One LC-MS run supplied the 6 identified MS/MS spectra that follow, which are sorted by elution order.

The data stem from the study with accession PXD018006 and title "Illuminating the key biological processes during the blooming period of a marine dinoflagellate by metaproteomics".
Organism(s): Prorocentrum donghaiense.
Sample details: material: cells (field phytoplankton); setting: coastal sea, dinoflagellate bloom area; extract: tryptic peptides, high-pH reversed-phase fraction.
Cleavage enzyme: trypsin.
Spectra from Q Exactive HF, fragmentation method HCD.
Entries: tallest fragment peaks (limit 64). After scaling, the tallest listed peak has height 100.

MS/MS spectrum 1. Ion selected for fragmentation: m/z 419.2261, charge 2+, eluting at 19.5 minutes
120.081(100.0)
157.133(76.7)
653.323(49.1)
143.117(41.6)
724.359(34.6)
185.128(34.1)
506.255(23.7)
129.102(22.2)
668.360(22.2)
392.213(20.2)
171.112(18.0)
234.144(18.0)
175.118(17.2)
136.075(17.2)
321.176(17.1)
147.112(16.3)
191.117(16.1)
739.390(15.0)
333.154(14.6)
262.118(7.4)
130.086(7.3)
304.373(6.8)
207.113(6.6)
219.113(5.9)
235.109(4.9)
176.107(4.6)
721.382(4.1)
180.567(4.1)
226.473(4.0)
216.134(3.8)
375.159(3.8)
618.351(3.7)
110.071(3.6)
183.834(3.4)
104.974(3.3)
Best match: LAFNASSK [0.99]
Mass error: -1.9 ppm
Cleavages seen: 7 of 7
Residues the ladder does not order: none
Assignments: imm(F) 120.081; y1-H2O 129.102; y1-NH3 130.086; y1 147.112; a2 157.133; b2 185.128; int. AF-CO 191.117; y2-H2O 216.134; int. AF 219.113; y2 234.144; int. FN 262.118; y3 321.176; int. AFN 333.154; y4 392.213; y5 506.255; y6 653.323; y7 724.359

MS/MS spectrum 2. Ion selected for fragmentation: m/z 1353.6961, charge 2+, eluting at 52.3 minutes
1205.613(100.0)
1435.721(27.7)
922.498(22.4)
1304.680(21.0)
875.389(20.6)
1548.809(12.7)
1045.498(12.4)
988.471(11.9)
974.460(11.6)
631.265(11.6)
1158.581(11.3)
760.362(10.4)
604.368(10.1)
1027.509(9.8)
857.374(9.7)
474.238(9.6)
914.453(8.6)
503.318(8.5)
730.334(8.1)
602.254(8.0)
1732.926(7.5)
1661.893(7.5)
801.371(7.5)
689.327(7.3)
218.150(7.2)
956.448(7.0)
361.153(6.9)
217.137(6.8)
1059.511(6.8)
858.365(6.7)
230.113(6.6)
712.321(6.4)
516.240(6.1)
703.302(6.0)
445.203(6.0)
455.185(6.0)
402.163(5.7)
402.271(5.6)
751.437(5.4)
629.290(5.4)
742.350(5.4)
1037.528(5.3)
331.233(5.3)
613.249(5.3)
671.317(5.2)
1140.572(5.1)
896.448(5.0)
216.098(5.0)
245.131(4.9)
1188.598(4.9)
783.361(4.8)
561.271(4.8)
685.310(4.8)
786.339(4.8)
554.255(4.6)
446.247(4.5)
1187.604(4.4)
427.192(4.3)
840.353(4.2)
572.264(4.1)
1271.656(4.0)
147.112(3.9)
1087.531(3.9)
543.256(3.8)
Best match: MITGASQADVALIMVPADGNFTTAIAK [0.99]
Mass error: +0.3 ppm
Cleavages seen: 21 of 26
Residues the ladder does not order: M1-I2, T3-A5, P16-A17, G19-N20
Assignments: y1 147.112; int. SQ 216.098; a2 217.137; y2 218.150; int. TGA 230.113; b2 245.131; y3 331.233; int. SQAD 402.163; y4 402.271; int. PADGN 455.185; b5 474.238; y5 503.318; b6-H2O 543.256; b6 561.271; int. PADGNF 602.254; y6 604.368; b7-H2O 671.317; b7 689.327; b8-H2O 742.350; y7 751.437; b8 760.362; b9-H2O 857.374; b9-NH3 858.365; b9 875.389; y9 922.498; b10-H2O 956.448; b10 974.460; y10 1037.528; b11 1045.498; b12-H2O 1140.572; b12 1158.581; y12-H2O 1187.604; y12-NH3 1188.598; y12 1205.613; b13 1271.656; y13 1304.680; y14 1435.721; y15 1548.809; y16 1661.893; y17 1732.926

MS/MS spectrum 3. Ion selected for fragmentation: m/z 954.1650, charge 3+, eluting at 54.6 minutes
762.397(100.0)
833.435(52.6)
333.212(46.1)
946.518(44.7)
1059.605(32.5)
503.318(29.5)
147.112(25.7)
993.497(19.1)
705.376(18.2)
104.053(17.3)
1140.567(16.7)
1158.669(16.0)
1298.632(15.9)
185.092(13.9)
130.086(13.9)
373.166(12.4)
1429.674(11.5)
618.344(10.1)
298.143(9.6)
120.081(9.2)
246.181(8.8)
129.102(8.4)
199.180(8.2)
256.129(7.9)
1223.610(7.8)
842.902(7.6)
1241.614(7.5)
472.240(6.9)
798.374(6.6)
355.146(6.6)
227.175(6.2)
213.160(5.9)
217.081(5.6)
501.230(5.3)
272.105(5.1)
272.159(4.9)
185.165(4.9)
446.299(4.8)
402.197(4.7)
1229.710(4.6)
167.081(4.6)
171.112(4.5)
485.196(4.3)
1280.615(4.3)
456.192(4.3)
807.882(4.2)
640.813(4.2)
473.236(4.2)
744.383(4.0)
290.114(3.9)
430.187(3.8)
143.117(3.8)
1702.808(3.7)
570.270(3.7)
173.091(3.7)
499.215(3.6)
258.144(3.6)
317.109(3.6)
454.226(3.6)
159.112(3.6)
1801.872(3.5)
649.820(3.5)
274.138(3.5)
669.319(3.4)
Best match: DTVGVVEHGLFTGMTTAVIIAGADGISVK at M+2 [0.90]
Cleavages seen: 8 of 28
Residues the ladder does not order: D1-T2, V3-V5, V6-A23
Assignments: imm(M) 104.053; imm(F) 120.081; y1-H2O 129.102; y1-NH3 130.086; y1 147.112; b2 217.081; y2 246.181; int. TTA-H2O 256.129; int. TVG 258.144; int. TGM-H2O 272.105; int. TAV 272.159; int. TTA 274.138; int. TGM 290.114; b3-H2O 298.143; y3 333.212; y4 446.299; b5-H2O 454.226; b5 472.240; y5 503.318; y6 618.344

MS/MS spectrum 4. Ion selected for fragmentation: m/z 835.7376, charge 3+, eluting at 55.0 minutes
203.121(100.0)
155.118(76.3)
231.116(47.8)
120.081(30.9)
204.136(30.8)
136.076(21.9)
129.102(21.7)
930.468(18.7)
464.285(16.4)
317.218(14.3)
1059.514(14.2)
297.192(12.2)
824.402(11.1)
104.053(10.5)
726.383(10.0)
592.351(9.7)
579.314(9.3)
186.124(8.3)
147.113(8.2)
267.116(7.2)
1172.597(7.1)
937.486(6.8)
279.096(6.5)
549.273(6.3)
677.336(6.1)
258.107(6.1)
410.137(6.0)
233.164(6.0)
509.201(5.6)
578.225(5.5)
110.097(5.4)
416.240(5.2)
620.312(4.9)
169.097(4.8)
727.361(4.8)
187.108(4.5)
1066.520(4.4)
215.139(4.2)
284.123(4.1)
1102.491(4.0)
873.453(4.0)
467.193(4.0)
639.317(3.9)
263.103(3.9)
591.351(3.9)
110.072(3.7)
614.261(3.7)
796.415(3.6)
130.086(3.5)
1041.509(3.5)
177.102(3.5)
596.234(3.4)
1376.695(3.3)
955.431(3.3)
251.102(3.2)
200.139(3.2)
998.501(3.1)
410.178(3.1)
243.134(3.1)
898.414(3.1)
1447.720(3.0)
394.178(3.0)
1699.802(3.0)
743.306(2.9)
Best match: VMYDPAKHDAGFLEGFFDFIGK at M+1 [0.99]
Cleavages seen: 16 of 21
Residues the ladder does not order: V1-M2, P5-K7, H8-D9, G11-F12
Assignments: imm(M) 104.053; imm(H) 110.072; imm(F) 120.081; y1-H2O 129.102; y1-NH3 130.086; imm(Y) 136.076; y1 147.113; int. PA 169.097; y2-H2O 186.124; y2-NH3 187.108; int. AK 200.139; a2 203.121; y2 204.136; int. LE-CO 215.139; b2 231.116; int. LE 243.134; int. YD-CO 251.102; int. FD 263.103; int. YD 279.096; int. DPA 284.123; int. PAK 297.192; y3 317.218; b3 394.178; int. MYD 410.137; y4 464.285; int. GFFD 467.193; b4 509.201; int. PAKHD 549.273; y5 579.314; int. PAKHDA 620.312; y6 726.383; y7 873.453; y8 930.468; y18^2 998.501; y9-H2O 1041.509; y9 1059.514; y10 1172.597; y12 1376.695; y13 1447.720; y15 1699.802

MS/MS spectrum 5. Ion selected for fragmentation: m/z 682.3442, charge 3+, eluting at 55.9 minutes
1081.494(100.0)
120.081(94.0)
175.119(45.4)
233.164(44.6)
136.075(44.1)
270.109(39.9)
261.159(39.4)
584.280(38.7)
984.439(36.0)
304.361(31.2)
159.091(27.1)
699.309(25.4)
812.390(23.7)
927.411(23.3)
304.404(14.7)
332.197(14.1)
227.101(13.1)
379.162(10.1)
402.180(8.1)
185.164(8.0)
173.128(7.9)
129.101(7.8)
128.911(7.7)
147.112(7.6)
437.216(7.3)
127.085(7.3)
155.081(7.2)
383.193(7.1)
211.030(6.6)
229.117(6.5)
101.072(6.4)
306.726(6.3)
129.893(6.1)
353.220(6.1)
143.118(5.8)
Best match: FLAVGGFGTLPGDLDFFDR at M+1 [0.99]
Cleavages seen: 10 of 18
Residues the ladder does not order: F1-L2, V4-L10, F17-D18
Assignments: imm(F) 120.081; int. PG-CO 127.085; int. PG 155.081; y1 175.119; int. DL 229.117; a2 233.164; b2 261.159; int. PGD 270.109; b3 332.197; int. LPGD 383.193; y3 437.216; y4 584.280; y5 699.309; y6 812.390; y7 927.411; y8 984.439; y9 1081.494

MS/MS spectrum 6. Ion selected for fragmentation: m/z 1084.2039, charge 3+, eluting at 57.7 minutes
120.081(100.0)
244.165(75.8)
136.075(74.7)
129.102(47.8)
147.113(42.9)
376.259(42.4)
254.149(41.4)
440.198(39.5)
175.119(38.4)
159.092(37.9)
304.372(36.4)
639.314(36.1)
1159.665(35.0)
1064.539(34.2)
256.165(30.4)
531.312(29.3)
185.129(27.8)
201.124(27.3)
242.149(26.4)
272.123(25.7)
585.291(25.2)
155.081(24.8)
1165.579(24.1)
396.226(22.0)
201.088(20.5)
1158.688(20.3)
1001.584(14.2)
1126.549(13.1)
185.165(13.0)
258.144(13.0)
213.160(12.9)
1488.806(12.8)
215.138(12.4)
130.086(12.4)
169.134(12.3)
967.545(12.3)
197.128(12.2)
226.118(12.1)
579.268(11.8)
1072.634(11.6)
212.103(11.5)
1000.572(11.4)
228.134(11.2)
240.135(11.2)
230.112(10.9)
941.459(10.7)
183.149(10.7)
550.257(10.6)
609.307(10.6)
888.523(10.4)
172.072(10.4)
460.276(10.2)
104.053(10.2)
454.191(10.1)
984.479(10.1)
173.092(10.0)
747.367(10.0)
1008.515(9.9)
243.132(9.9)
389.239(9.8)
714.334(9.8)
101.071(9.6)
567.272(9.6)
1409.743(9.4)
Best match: EAAEALEQVNAIAAGTATEMLTGFLEM(ox)NLPK at M+1 [0.85]
Cleavages seen: 12 of 30
Residues the ladder does not order: E1-A2, E4-L6, Q8-V9, N10-A11, I12-E19, M20-L21, G23-L25, E26-L29
Assignments: imm(Q) 101.071; imm(M) 104.053; imm(F) 120.081; y1-H2O 129.102; y1-NH3 130.086; y1 147.113; a2 173.092; b2 201.088; int. AGT-H2O 212.103; int. AGT 230.112; y2 244.165; int. AIA 256.165; b3 272.123; b5-H2O 454.191; b6-H2O 567.272; b6 585.291; b7 714.334; y6 747.367; b9 941.459; y9 1064.539; b11 1126.549; y10 1165.579; y12 1409.743